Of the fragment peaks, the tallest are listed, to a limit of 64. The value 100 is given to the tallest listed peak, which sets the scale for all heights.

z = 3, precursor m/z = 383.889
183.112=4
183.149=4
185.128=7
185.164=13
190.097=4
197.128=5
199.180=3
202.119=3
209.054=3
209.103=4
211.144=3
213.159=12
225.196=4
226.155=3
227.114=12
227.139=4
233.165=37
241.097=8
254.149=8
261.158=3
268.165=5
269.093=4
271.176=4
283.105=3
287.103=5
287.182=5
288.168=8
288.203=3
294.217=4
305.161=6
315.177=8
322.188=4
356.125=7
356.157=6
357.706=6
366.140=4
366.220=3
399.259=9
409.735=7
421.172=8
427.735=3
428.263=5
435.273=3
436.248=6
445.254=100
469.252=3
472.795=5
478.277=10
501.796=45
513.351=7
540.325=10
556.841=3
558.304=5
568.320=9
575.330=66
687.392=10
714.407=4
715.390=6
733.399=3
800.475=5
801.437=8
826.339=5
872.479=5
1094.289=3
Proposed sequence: FLASRPGVFR 99%
Matched intensity: 61%
Cleavages seen: 7 of 9
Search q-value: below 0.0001
From protein: YfhO family protein (CT2205, Q8KAF7)
Residues: 531-540
Order not shown by the fragments: G7-V8, F9-R10
Assignments: 185.128: internal LA, 233.165: a(2), 254.149: internal PGV, 261.158: b(2), 288.168: b(5)^2, 305.161: y(2)-NH3, 315.177: internal ASR, 322.188: y(2), 357.706: y(6)-NH3^2, 366.220: y(6)^2, 409.735: y(7)^2, 428.263: internal LASR, 436.248: y(8)-H2O^2, 445.254: y(8)^2, 478.277: y(4), 501.796: y(9)^2, 558.304: b(5)-NH3, 575.330: b(5), 714.407: y(6)-NH3, 801.437: y(7)-NH3, 872.479: y(8)-NH3

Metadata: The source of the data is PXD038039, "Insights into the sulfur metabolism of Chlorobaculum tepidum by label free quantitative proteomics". The analysed material came from Chlorobaculum tepidum TLS. Protease used: trypsin. Note that fragmentation was by HCD.